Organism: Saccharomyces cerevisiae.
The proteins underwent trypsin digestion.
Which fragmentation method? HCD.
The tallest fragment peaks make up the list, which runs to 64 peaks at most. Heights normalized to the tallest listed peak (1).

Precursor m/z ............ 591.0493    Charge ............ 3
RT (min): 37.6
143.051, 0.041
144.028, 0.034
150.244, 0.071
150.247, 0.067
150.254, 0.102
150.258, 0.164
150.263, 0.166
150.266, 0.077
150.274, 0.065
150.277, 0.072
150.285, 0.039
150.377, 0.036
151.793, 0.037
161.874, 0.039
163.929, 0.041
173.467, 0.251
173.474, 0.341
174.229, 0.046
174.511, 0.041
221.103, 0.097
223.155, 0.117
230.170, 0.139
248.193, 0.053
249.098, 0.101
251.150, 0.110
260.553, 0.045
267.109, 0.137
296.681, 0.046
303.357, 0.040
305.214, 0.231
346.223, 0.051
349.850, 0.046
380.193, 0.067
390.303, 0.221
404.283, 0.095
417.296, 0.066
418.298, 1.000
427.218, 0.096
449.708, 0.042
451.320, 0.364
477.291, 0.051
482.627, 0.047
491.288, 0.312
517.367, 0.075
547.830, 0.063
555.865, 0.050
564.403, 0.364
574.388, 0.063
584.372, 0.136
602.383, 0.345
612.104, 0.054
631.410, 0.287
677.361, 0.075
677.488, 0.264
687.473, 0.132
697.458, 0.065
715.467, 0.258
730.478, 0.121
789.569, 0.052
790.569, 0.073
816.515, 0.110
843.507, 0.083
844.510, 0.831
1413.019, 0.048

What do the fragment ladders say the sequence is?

Precursor record: m/z 591.0493 | charge 3+ | neutral mass 1770.126 Da.

From the C-terminus, the y series, with water plus one proton (19.018) as its origin:
y1 451.320: +432.302 = K(+304.21)
y2 564.403: +113.083 = L/I
y3 677.488: +113.085 = L/I
y4 790.569: +113.081 = L/I
MH+ minus the last y ion: 980.56 = residues left unassigned

b series, N-terminal residue first, counted from a proton (1.007):
b1 418.298: +417.291 = L/I with the terminal +304.21
b3 602.383: +184.085 = a gap that could be P + S
b4 715.467: +113.084 = L/I
b5 844.510: +129.043 = E

The complement of y 790.569 lies 137.06 from b 844.510: H

Partial sequence: [iTRAQ8plex]-L{184.085}LEHLLLK[iTRAQ8plex]. I and L are not distinguished.

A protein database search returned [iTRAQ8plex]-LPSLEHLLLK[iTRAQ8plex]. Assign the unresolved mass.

- PS: calculated 184.085, observed 184.085
The peptide's calculated mass is 1770.123 Da.

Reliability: secure, 99%
Marked peaks:
451.320  y1
564.403  y2
677.488  y3
790.569  y4
418.298  b1
602.383  b3
715.467  b4
844.510  b5
491.288  b6^2
547.830  b7^2
584.372  b3-18
697.458  b4-18
390.303  a1
574.388  a3
687.473  a4
816.515  a5
223.155  int HL-28
249.098  int EH-18
251.150  int HL
267.109  int EH
380.193  int LEH
427.218  int PSLE
677.361  int PSLEHL
305.214  tag ion